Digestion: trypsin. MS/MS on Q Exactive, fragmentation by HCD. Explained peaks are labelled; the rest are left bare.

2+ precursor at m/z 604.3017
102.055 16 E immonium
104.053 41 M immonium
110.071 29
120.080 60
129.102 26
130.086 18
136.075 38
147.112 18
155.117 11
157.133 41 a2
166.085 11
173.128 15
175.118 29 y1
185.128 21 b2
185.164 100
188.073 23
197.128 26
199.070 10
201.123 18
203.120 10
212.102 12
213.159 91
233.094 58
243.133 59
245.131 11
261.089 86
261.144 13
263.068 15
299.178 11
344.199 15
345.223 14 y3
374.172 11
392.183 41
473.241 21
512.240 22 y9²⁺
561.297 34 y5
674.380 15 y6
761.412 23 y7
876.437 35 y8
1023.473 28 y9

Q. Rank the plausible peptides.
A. AIM[Oxidation]DSLSEAVR, almost certain, 99%

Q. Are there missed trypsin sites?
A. None were missed.

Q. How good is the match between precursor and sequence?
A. The theoretical m/z is 604.3030, which gives an error of -2.1 ppm.

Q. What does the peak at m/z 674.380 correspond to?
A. m/z 674.380 is labelled y6, which refers to the last 6 residues (LSEAVR), charge 1+.